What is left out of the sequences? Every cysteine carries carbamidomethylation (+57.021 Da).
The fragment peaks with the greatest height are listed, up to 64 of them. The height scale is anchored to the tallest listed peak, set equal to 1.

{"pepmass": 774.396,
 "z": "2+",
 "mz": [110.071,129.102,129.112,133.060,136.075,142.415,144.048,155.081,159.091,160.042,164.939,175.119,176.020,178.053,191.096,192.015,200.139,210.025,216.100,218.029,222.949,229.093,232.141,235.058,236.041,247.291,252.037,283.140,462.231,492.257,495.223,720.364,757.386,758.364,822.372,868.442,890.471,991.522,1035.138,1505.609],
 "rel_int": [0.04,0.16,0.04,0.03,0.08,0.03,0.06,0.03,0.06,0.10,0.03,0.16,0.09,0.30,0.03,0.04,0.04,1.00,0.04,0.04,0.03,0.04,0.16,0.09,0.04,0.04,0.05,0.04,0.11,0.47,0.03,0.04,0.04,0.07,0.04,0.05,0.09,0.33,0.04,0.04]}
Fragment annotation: y4 at 492.257, y9 at 991.522, y2 at 232.141, y1 at 175.119, y8 at 890.471, immonium Y at 136.075, immonium R at 129.112, y6 at 720.364, b2-H2O at 155.081
Putative peptide: ATNNGVTGLIDPYGR (90%)
Mods: none
Monoisotopic mass: 1546.7740 Da
Bonds covered: 6 of 14
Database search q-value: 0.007
Precursor neutral mass: 1546.777 Da

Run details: Peptides were produced with trypsin as the protease. Instrument = Orbitrap Fusion. Note that fragments of known charge are reported as if singly charged.